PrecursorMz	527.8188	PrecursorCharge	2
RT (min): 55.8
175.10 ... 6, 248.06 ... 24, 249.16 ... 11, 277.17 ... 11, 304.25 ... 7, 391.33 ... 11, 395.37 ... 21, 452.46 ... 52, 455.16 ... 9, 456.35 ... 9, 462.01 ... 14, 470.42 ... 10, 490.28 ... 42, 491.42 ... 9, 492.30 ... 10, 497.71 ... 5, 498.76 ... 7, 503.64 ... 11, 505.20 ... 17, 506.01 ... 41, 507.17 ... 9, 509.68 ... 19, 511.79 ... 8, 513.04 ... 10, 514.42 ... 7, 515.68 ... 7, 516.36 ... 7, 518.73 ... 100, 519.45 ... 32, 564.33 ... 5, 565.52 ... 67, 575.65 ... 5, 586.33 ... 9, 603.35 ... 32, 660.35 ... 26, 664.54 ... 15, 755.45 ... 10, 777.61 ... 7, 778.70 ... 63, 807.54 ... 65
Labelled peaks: b2 = 277.17, b3 = 391.33, y3 = 395.37, y4 = 452.46, b4 = 490.28, b4 iso1 = 491.42, prec-18^2+ = 518.73, y5 = 565.52, b5-17 = 586.33, b5 = 603.35, b6 = 660.35, y6 = 664.54, y7 = 778.70
Best hit: IYNVIGTIR[Label:13C(6)]
Assignment confidence: 99%
Calculated mass: 1053.6278 Da | Intensity explained: 55% | Bond coverage: 5 of 8 | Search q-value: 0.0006 | Organism: Mus musculus | Observed mass: 1053.623 Da

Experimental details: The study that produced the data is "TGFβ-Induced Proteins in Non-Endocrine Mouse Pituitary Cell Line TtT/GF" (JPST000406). Sample organism: Mus musculus. Conditions of this sample: strain: TtT/GF; material: cultured cells; silac mix: vehicle (light) and TGFβ (heavy); fraction: fraction 21. The protease used was trypsin. Tandem mass spectra were obtained on LTQ Orbitrap. Expect fragment mass errors of up to 0.5 m/z.